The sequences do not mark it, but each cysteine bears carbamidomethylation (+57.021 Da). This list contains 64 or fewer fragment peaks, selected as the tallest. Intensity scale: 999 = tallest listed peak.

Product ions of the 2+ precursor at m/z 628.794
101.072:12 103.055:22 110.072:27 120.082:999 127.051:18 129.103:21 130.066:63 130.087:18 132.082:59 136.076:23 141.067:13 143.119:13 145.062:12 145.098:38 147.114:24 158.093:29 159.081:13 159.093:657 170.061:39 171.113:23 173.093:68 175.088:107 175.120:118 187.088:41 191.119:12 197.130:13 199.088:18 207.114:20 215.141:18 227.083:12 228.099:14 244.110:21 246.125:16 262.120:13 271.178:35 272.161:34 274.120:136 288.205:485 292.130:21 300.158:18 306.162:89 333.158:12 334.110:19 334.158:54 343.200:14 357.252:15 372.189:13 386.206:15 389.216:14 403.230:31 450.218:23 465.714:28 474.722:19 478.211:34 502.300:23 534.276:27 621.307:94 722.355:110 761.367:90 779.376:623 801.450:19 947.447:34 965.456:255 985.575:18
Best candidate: GSFWGTSMDLR
ID confidence: confident, 99%
Next best: n/a
Formula: C55H81N15O17S; Cleavages seen: 9 of 10; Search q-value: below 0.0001; Protein match: Adh5p (ADH5, A0A1D8PS45); Residues: 283-293; Species: Candida albicans; Order taken from the database: G1-S2
Peak labels: 120.082 [F immonium]; 127.051 [b2-H2O]; 145.062 [b2]; 158.093 [y1-NH3]; 159.093 [W immonium]; 175.120 [y1]; 244.110 [int(WG)]; 271.178 [y2-NH3]; 274.120 [b3-H2O]; 288.205 [y2]; 292.130 [b3]; 306.162 [int(FW-CO)]; 334.110 [int(SMD)]; 334.158 [int(FW)]; 386.206 [y3-NH3]; 403.230 [y3]; 450.218 [a4]; 474.722 [y8-NH3(2+)]; 478.211 [b4]; 534.276 [y4]; 621.307 [y5]; 722.355 [y6]; 761.367 [y7-H2O]; 779.376 [y7]; 947.447 [y8-H2O]; 965.456 [y8]

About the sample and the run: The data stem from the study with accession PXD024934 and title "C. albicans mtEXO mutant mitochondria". The biological material was derived from Candida albicans. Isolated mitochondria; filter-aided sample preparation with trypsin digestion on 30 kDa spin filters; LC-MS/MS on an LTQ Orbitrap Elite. Sample details: material: isolated mitochondria; extract: FASP trypsin digest. Proteins were cut into peptides with trypsin. Spectra were acquired by HCD fragmentation; the instrument was LTQ Orbitrap Elite.